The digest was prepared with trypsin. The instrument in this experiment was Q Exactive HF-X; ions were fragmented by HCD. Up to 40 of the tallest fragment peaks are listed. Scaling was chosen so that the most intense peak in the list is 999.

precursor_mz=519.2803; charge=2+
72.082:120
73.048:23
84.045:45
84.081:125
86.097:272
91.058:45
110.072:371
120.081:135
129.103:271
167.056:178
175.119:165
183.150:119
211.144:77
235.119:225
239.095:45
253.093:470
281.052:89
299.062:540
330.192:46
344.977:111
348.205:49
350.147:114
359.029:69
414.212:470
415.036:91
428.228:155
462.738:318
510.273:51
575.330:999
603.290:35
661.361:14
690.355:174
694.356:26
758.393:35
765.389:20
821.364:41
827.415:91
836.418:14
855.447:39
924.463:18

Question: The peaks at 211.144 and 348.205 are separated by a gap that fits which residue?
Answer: It works out to 137.061, which fits histidine (H) (residue mass 137.059).

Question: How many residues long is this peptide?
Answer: 9 amino acid residues.

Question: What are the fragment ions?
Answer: 175.12 = y(1)+ +R, 575.33 = y(5)+, 690.36 = y(6)+ +D, 827.42 = y(7)+ +H, 414.21 = y(7)++, 924.46 = y(8)+ +P, 462.74 = y(8)++, 211.14 = b(2)+ +LP, 348.21 = b(3)+ +H, 330.19 = b(3)-H2O+, 183.15 = a(2)+, 510.27 = parent-H2O++, 235.12 = int(PH), 253.09 = int(HD), 350.15 = int(PHD), 603.29 = int(PHDPGV), 72.08 = immonium V, 86.10 = immonium L/I, 110.07 = immonium H, 120.08 = immonium F

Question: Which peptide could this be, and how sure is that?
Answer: LPHDPGVFR (99%)

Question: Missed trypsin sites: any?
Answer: Zero missed sites.